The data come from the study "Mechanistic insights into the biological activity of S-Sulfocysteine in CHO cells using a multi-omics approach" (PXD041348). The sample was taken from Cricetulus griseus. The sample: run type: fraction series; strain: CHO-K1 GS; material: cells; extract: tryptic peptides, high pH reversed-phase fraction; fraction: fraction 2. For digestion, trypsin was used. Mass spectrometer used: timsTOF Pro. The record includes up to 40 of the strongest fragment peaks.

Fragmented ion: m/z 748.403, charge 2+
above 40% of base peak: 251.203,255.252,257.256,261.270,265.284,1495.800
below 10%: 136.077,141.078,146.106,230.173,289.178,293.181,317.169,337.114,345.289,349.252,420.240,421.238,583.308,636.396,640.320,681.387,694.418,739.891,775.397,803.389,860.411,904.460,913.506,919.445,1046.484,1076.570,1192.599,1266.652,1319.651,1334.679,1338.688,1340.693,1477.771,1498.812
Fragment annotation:
1495.80 → prec
136.08 → immonium Y
1076.57 → y7
803.39 → b4
913.51 → y6
775.40 → a4
583.31 → b2
420.24 → b1
636.40 → y3
640.32 → b3
739.89 → prec-NH3(2+)
860.41 → b5
Interpretation: (tmtpro)-DYGYGGQK(tmtpro) (0.70)
Neutral mass: 1494.791 Da